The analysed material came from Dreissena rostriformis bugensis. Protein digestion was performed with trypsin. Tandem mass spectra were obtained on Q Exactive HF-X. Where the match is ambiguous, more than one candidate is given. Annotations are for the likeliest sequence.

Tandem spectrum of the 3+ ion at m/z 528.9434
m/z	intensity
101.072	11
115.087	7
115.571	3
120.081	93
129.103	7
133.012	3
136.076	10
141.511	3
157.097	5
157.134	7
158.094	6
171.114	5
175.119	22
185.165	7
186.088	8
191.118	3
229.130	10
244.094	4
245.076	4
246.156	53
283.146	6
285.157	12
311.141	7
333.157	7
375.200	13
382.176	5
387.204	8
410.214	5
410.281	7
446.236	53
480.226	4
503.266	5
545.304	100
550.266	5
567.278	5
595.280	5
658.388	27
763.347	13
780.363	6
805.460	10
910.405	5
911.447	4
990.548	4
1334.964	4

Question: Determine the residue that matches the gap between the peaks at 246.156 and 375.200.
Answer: The peaks are 129.044 apart, matching glutamate (E) with residue mass 129.043.

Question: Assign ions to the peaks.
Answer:
545.304: y5
120.081: immonium F
246.156: y2
446.236: y4
658.388: y6
175.119: y1
375.200: y3
763.347: b7-NH3
285.157: b3
101.072: immonium Q
805.460: y7
229.130: y2-NH3
136.076: immonium Y
186.088: internal GQ
129.103: a2
333.157: internal FAN
311.141: internal YF
158.094: y1-NH3
780.363: b7
283.146: internal YF-CO
382.176: internal YFA
171.114: internal VA
910.405: b8-NH3
595.280: b5
157.097: b2
990.548: y9
480.226: internal FANF

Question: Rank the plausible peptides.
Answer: VGQYFANFLVAEAR
Certainty: 0.99

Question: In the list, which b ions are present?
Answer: b2, b3, b5 and b7.

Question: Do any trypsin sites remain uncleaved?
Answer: No.

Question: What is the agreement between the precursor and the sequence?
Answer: Computed m/z 528.9438, giving -0.8 ppm error.